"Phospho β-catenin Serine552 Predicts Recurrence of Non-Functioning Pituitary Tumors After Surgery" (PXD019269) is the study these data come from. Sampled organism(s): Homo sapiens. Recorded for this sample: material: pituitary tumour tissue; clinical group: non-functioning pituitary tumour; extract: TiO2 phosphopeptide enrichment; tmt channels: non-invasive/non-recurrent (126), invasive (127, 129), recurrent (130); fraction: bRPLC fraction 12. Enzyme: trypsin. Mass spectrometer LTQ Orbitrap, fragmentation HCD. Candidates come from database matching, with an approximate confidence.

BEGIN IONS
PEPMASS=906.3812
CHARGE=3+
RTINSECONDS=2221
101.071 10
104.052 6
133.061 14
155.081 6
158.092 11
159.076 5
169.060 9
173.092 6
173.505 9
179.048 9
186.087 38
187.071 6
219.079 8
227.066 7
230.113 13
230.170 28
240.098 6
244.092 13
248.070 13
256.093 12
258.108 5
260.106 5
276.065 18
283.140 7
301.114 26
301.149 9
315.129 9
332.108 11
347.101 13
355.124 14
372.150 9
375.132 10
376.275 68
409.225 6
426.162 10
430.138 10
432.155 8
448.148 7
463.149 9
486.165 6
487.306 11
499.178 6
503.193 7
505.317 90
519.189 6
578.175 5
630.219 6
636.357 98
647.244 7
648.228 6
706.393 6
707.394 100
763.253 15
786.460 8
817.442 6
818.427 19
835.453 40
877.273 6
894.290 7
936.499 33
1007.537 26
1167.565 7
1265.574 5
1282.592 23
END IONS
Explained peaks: 376.275 y1 +K[+229.1629] | 505.317 y2 +E | 636.357 y3 +M | 707.394 y4 +A | 835.453 y5 +Q | 936.499 y6 +T | 1007.537 y7 +A | 1167.565 y8 +C[+57.0215] | 1282.592 y9 +D | 186.087 b2 +NA | 301.114 b3 +D | 432.155 b4 +M | 519.189 b5 +S | 648.228 b6 +E | 763.253 b7 +D | 894.290 b8 +M | 487.306 y2-H2O | 817.442 y5-H2O | 818.427 y5-NH3 | 409.225 y5-H2O++ | 1265.574 y9-NH3 | 169.060 b2-NH3 | 630.219 b6-H2O | 877.273 b8-NH3 | 158.092 a2 | 155.081 internal AT-H2O | 159.076 internal AD-CO | 173.092 internal AT | 187.071 internal AD | 219.079 internal MS | 230.113 internal TQ | 244.092 internal QD | 248.070 internal DC[+57.0215]-CO | 260.106 internal MQ | 276.065 internal DC[+57.0215] | 283.140 internal ATQ-H2O | 301.149 internal ATQ | 315.129 internal QDA | 332.108 internal SED | 347.101 internal DC[+57.0215]A | 372.150 internal QQD | 375.132 internal DMQ | 448.148 internal DC[+57.0215]AT | 463.149 internal DMSE | 503.193 internal DMQQ | 101.071 immonium Q | 104.052 immonium M | 230.170 tag ion
Best match: NADMSEDMQQDAVDC[+57.0215]ATQAMEK[+229.1629]
Match confidence: 99%
Modified residues: carbamidomethylation on C15 and a TMT 6/10/11-plex tag on K22
Molecular formula: C103[13C]4H174N29[15N]O44S4
Error: -2.6 ppm
Precursor neutral mass: 2716.122 Da
Order taken from the database: N1-A2, Q9-V13